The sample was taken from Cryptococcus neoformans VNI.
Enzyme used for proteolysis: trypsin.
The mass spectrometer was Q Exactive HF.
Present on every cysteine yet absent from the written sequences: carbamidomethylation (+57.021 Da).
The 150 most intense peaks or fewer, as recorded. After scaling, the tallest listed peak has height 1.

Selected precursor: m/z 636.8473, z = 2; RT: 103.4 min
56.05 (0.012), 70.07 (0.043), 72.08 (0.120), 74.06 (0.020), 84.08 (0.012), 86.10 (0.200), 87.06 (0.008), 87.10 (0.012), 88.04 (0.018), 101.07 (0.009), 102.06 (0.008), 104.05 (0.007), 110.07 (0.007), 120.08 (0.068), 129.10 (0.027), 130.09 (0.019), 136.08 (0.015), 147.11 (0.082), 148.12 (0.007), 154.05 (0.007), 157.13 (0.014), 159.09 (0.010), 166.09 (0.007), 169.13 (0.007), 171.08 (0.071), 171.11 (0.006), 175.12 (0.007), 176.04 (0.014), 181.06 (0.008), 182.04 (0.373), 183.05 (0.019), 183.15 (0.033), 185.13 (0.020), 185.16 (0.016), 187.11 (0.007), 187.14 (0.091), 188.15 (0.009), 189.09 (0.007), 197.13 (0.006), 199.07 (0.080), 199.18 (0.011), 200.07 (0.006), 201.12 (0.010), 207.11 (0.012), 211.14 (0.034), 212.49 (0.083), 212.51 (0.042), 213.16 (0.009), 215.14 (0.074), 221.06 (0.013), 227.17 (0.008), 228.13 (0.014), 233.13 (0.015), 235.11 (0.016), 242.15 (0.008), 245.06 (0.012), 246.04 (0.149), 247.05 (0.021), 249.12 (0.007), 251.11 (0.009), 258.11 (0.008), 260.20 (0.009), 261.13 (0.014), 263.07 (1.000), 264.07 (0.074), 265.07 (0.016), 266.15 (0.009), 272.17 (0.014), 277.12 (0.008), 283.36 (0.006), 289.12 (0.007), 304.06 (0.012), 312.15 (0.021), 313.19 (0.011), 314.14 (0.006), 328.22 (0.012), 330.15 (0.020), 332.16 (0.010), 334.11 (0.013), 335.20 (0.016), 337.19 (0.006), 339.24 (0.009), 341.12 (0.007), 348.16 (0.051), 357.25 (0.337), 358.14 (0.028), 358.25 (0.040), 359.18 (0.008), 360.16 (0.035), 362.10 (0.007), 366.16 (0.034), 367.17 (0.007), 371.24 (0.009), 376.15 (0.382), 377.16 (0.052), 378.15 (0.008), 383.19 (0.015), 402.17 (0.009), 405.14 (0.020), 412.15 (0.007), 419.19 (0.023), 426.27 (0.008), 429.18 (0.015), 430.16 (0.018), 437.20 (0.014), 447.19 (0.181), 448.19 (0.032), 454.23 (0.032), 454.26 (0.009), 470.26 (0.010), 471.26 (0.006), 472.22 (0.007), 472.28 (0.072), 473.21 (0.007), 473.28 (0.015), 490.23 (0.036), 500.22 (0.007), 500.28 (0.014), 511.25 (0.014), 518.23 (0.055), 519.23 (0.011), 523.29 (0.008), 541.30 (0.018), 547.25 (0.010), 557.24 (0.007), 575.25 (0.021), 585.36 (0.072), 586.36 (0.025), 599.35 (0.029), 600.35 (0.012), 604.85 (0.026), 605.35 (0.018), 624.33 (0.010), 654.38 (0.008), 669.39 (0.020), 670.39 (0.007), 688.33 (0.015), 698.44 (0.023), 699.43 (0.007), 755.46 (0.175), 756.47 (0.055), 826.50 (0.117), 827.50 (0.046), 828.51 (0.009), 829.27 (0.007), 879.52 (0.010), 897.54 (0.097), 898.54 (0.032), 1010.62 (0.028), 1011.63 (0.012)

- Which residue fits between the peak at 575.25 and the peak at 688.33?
  The observed gap, 113.08, agrees with the residue mass of leucine or isoleucine (L/I), 113.08.

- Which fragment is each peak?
  y1 +K (147.11), y2 +L (260.20), y3 +P (357.25), y4 +D (472.28), y5 +L (585.36), y6 +I (698.44), y7 +G (755.46), y8 +A (826.50), y9 +A (897.54), y10 +I (1010.62), b2 +DM(+15.99) (263.07), b3 +I (376.15), b4 +A (447.19), b5 +A (518.23), b6 +G (575.25), b7 +I (688.33), y1-H2O (129.10), y1-NH3 (130.09), y3-H2O (339.24), y4-H2O (454.26), y9-H2O (879.52), b2-CH4SO (199.07), b2-H2O (245.06), b3-CH4SO (312.15), b3-H2O (358.14), b4-CH4SO (383.19), b4-H2O (429.18), b5-CH4SO (454.23), b5-H2O (500.22), b6-CH4SO (511.25), b6-H2O (557.24), b7-CH4SO (624.33), a1 (88.04), a3 (348.16), a4 (419.19), a5 (490.23), a6 (547.25), precursor-CH4SO(2+) (604.85), IA-CO internal (157.13), GI internal (171.11), PL-CO internal (183.15), IA internal (185.13), IL-CO internal (199.18), PL internal (211.14), IL internal (227.17), M(+15.99)I-CO internal (233.13), AGI internal (242.15), M(+15.99)I internal (261.13), IAAG internal (313.19), M(+15.99)IA internal (332.16), immonium P (70.07), immonium K-NH3 (84.08), immonium L/I (86.10), immonium M (104.05), immonium L/I+i (87.10), y1+i (148.12), b2-CH4SO+i (200.07), b2+i (264.07), y3+i (358.25), b3+i (377.16), b4+i (448.19), y4+i (473.28), b5+i (519.23), y5+i (586.36), precursor-CH4SO(2+)+i (605.35), y7+i (756.47), y8+i (827.50), y8+2i (828.51), y9+i (898.54), y10+i (1011.63)

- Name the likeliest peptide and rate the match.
  DM(+15.99)IAAGILDPLK
Est. probability: 99%
Looks chimeric with: TILNMVVEVPR, 2+, precursor 635.86. Ions: y1 (175.12), b2 (215.14), y2 (272.17), b3 (328.22), y3 (371.24), y4 (500.28), y5 (599.35)